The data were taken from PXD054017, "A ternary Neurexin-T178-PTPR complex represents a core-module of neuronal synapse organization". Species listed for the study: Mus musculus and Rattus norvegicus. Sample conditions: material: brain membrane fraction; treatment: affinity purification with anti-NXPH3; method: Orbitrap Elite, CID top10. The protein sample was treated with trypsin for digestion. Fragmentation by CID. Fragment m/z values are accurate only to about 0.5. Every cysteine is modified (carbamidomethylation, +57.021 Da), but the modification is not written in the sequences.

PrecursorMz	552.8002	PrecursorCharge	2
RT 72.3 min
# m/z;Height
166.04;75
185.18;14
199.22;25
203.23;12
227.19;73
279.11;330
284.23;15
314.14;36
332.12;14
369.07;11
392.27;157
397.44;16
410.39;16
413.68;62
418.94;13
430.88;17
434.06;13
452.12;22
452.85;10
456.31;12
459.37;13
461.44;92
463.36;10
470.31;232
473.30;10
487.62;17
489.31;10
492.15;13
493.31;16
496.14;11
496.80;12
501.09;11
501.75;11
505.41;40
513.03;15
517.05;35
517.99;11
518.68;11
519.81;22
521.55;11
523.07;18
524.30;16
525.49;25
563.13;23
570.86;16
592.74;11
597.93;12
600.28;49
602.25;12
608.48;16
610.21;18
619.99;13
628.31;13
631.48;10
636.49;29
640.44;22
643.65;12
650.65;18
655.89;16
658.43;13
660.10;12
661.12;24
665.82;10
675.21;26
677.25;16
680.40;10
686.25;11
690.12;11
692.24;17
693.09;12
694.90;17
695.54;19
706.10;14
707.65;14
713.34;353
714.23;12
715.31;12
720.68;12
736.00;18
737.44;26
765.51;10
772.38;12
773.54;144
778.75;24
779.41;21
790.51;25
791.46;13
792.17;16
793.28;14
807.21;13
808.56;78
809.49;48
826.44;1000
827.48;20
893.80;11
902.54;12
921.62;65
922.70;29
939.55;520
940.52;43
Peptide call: TTEPNGLLLF
Estimated probability: 50%
Runners-up: TTEPNGLILF (prob. 50%)
Mass alone cannot separate the I and L versions.
Measured neutral mass: 1103.586 Da
Peak assignments for the first candidate: 166.04: y1, 279.11: y2, 314.14: b3-H2O, 392.27: y3, 505.41: y4, 600.28: b6, 713.34: b7, 714.23: b7 iso1, 773.54: y7, 808.56: b8-H2O, 826.44: b8, 827.48: b8 iso1, 921.62: b9-H2O, 922.70: b9-H2O iso1, 939.55: b9, 940.52: b9 iso1